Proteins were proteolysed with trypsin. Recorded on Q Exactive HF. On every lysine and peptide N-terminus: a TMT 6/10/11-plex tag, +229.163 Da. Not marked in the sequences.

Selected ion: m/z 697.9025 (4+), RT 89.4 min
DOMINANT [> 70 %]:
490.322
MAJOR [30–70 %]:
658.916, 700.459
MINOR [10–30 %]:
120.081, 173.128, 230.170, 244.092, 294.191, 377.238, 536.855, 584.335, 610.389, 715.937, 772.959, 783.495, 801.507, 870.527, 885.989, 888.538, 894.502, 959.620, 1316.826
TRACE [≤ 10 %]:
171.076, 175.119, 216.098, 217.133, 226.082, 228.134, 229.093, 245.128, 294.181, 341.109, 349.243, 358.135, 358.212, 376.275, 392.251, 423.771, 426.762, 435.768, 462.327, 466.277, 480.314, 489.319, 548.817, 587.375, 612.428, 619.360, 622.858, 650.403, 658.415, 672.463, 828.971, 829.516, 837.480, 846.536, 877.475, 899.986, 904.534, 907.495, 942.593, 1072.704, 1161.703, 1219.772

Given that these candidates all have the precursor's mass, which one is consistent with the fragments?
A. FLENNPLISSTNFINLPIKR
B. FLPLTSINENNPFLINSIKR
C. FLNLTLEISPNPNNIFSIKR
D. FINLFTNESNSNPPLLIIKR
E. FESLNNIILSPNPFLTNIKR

B, FLPLTSINENNPFLINSIKR. Matching b and y ions: 4 for A, 21 for B, 3 for C, 3 for D and 2 for E.

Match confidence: 0.99
Labelled peaks: 490.322 -> b2; 658.916 -> y9++; 700.459 -> b4; 377.238 -> b1; 870.527 -> b6-H2O; 888.538 -> b6; 230.170 -> cleaved tag; 894.502 -> y13++; 772.959 -> y11++; 801.507 -> b5; 715.937 -> y10++; 610.389 -> y8++; 244.092 -> internal-NE; 1316.826 -> y9; 959.620 -> y6; 783.495 -> b5-H2O; 536.855 -> y7++; 120.081 -> immonium F; 885.989 -> y13-NH3++; 846.536 -> y5; 672.463 -> a4; 175.119 -> y1; 837.480 -> y12++; 1072.704 -> y7; 245.128 -> internal-PF; 480.314 -> y6++; 462.327 -> a2; 217.133 -> internal-PF-CO; 1219.772 -> y8; 216.098 -> internal-NE-CO; 587.375 -> b3; 226.082 -> internal-NE-H2O; 358.212 -> internal-PFL; 829.516 -> y5-NH3; 358.135 -> internal-NEN; 349.243 -> a1; 423.771 -> y5++; 229.093 -> internal-NN; 228.134 -> internal-IN; 828.971 -> y12-NH3++; 942.593 -> y6-NH3; 650.403 -> y9-NH3++